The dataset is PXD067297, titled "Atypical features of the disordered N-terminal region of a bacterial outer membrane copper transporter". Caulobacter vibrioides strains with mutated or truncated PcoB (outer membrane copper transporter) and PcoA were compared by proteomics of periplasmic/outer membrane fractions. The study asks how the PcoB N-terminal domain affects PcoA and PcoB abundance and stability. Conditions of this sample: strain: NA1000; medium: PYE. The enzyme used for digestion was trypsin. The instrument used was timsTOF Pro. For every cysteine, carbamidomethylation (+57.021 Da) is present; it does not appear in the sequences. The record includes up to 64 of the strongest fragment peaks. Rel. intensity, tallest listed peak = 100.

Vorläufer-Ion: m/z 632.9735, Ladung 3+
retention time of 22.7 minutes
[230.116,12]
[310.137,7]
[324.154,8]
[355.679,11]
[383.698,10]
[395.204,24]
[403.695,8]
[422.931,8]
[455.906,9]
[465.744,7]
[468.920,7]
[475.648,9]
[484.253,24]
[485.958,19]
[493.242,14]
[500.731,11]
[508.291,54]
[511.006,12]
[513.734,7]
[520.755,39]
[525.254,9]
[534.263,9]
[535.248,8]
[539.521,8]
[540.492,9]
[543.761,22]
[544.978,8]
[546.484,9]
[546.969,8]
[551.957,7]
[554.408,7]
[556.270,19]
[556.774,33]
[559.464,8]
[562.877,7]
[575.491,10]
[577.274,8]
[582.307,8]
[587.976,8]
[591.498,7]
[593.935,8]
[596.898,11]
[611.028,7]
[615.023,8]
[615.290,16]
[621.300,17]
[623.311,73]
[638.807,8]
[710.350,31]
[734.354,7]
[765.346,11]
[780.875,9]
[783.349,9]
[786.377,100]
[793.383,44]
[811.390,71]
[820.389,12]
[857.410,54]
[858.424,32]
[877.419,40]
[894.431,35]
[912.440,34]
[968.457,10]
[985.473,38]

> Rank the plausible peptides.
TRPEPETTQAYDLGYR (confidence 99%)

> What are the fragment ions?
y6 (786.377); y5 (623.311); b7 (811.390); y4 (508.291); y7 (857.410); b7-18 (793.383); b9^2+ (520.755); y8 (985.473); b8-18 (894.431); b8 (912.440); b6 (710.350); b4 (484.253); y3 (395.204); y9^2+ (543.761); b10^2+ (556.270); y8^2+ (493.242); TQ internal (230.116); y14^2+ (820.389); b6^2+ (355.679); y8-17 (968.457); y9-17^2+ (535.248); PEP internal (324.154)

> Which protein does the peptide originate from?
TonB-dependent receptor (CCNA_00210, A0A0H3C4Q2), residues 590 to 605.

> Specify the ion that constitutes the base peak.
Ion y6 is the peak at m/z 786.377: the last 6 residues (YDLGYR), charge 1+.

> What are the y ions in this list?
y3, y4, y5, y6, y7, y8, y9 and y14.

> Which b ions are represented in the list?
b4, b6, b7, b8, b9 and b10.